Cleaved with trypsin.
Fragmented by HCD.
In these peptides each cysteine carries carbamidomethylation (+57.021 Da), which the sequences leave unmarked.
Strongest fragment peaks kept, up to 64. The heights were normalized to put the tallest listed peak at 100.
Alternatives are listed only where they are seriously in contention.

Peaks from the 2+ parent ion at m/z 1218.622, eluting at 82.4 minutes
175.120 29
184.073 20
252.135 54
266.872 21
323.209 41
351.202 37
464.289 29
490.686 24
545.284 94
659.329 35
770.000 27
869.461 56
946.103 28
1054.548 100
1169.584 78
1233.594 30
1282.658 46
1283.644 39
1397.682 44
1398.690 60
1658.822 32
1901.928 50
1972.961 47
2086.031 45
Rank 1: GPPVLAEDFLDIN[Deamidated]GQPINPWSR 99%
Monoisotopic mass: 2435.2121 Da; Cleavages seen: 12 of 21; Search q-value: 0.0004; Precursor neutral mass: 2435.229 Da; Stretches of unproven order: G1-P3, E7-L10, G14-Q15, P16-I17, P19-S21
Peak assignments: 175.120 y1, 545.284 y4, 659.329 y5, 869.461 y7, 1054.548 y9, 1169.584 y10, 1282.658 y11, 1397.682 y12, 1901.928 y16, 1972.961 y17, 2086.031 y18, 252.135 b3, 351.202 b4, 464.289 b5, 323.209 a4, 1398.690 y12 M+1